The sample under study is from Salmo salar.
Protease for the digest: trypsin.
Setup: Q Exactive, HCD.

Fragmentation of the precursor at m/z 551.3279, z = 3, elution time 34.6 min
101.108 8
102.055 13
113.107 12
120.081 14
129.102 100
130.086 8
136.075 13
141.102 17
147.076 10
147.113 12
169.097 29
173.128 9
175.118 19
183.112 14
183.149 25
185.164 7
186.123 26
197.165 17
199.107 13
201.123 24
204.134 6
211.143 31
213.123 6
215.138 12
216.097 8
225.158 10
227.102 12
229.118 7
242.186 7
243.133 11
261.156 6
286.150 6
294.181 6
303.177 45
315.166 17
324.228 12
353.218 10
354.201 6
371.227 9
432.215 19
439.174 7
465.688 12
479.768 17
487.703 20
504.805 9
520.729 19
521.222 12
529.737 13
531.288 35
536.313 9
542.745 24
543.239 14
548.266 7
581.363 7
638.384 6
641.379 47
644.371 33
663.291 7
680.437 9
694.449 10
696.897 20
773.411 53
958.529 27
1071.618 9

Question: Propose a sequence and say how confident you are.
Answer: KLEPLIK(+57.02)EIVEQR
Confidence: probable, 90%

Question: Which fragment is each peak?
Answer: 773.411 = y6; 641.379 = y10 2+; 303.177 = y2; 531.288 = y4; 644.371 = y5; 958.529 = y7; 696.897 = y11-H2O 2+; 175.118 = y1; 432.215 = y3; 479.768 = y7 2+; 102.055 = E immonium; 324.228 = int(PLI); 353.218 = b3-H2O; 225.158 = b2-NH3; 694.449 = b6; 371.227 = b3; 536.313 = y8 2+; 1071.618 = y8; 504.805 = b8 2+; 101.108 = a1; 581.363 = b5; 242.186 = b2; 638.384 = int(PLIK(+57.02)E); 354.201 = b3-NH3; 286.150 = y2-NH3

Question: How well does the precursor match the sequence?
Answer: The error is -3.0 ppm, given a calculated m/z of 551.3296.

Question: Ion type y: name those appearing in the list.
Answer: y1, y2, y3, y4, y5, y6, y7, y8 and y10.

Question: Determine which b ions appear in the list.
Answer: b2, b3, b5, b6 and b8.